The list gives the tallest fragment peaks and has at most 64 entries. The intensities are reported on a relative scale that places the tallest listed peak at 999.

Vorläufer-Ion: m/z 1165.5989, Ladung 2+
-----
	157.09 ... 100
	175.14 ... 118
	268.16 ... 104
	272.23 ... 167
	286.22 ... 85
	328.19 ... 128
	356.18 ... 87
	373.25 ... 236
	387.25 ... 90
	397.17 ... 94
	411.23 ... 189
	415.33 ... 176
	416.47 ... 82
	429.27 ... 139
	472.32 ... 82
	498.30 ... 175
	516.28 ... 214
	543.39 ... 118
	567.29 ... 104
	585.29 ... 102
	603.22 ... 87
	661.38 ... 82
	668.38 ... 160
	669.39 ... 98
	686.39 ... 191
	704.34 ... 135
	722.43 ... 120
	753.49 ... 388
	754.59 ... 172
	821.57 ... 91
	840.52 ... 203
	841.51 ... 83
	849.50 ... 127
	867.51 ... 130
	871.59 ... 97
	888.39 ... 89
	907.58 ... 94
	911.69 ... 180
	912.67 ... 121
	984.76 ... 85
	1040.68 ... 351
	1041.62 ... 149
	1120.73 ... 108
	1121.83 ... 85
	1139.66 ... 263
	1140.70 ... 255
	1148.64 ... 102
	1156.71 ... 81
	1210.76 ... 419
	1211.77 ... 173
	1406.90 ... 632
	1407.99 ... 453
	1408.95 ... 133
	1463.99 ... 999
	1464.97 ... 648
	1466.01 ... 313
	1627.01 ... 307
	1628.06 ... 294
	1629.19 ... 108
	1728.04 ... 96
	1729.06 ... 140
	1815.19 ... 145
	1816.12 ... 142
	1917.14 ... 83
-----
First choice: SPTETSTYGPVAVEASPLAVTPR
Certainty: 99%
Other candidates: n/a
Modifications: none
Formula: C102H164N26O36
Matched intensity: 77%
Bonds covered: 18 of 22
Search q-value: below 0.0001
Observed mass: 2329.183 Da
Order not shown by the fragments: S1-T3, P10-V11, P17-L18
Matched peaks:
-----
	157.09 ... 100 "a2 or y1-H2O"
	175.14 ... 118 "y1"
	268.16 ... 104 "b3-H2O"
	272.23 ... 167 "y2"
	286.22 ... 85 "b3"
	328.19 ... 128 "n/a"
	356.18 ... 87 "y3-NH3"
	373.25 ... 236 "y3"
	387.25 ... 90 "a4"
	397.17 ... 94 "b4-H2O"
	411.23 ... 189 "n/a"
	415.33 ... 176 "b4"
	416.47 ... 82 "n/a"
	429.27 ... 139 "n/a"
	472.32 ... 82 "y4"
	498.30 ... 175 "b5-H2O"
	516.28 ... 214 "b5"
	543.39 ... 118 "y5"
	567.29 ... 104 "n/a"
	585.29 ... 102 "b6-H2O"
	603.22 ... 87 "b6"
	661.38 ... 82 "n/a"
	668.38 ... 160 "n/a"
	669.39 ... 98 "n/a"
	686.39 ... 191 "b7-H2O"
	704.34 ... 135 "b7"
	722.43 ... 120 "n/a"
	753.49 ... 388 "y7"
	754.59 ... 172 "y7+i"
	821.57 ... 91 "n/a"
	840.52 ... 203 "y8"
	841.51 ... 83 "y8+i"
	849.50 ... 127 "b8-H2O"
	867.51 ... 130 "b8"
	871.59 ... 97 "n/a"
	888.39 ... 89 "n/a"
	907.58 ... 94 "n/a"
	911.69 ... 180 "y9"
	912.67 ... 121 "y9+i"
	984.76 ... 85 "n/a"
	1040.68 ... 351 "y10"
	1041.62 ... 149 "y10+i"
	1120.73 ... 108 "b11"
	1121.83 ... 85 "b11+i"
	1139.66 ... 263 "y11"
	1140.70 ... 255 "n/a"
	1148.64 ... 102 "n/a"
	1156.71 ... 81 "parent-H2O(2+)"
	1210.76 ... 419 "y12"
	1211.77 ... 173 "y12+i"
	1406.90 ... 632 "y14"
	1407.99 ... 453 "y14+i"
	1408.95 ... 133 "n/a"
	1463.99 ... 999 "y15"
	1464.97 ... 648 "y15+i"
	1466.01 ... 313 "n/a"
	1627.01 ... 307 "y16"
	1628.06 ... 294 "y16+i"
	1629.19 ... 108 "n/a"
	1728.04 ... 96 "y17"
	1729.06 ... 140 "n/a"
	1815.19 ... 145 "y18"
	1816.12 ... 142 "y18+i"
	1917.14 ... 83 "n/a"
-----

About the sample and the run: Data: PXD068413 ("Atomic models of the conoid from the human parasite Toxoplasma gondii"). Species: Toxoplasma gondii. Protease used: trypsin. Instrument: Orbitrap Eclipse. Low-resolution MS/MS; allow 0.5 m/z on fragment masses.